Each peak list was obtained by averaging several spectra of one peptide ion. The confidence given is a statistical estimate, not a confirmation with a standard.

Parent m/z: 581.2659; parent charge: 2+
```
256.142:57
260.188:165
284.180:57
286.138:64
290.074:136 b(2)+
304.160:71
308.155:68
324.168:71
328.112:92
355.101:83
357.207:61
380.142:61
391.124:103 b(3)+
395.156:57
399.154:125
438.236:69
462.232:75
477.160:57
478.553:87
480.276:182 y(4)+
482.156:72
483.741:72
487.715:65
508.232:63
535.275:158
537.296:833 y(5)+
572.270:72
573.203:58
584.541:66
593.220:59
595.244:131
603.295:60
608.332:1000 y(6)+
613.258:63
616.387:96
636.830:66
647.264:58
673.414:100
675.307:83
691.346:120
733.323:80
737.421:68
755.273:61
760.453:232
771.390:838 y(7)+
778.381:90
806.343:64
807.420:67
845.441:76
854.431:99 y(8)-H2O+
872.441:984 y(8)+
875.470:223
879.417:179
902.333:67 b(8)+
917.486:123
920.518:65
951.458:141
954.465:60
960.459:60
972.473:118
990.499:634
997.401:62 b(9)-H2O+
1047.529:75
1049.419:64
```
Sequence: EC[+57.0215]TYAGGYLK [firm]
Elemental formula: C51H76N12O17S
Bonds covered: 6 of 9
Stretches of unproven order: E1-C2, G7-Y8, L9-K10

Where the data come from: The sample material stems from Zea mays. Peptides were fragmented with CID.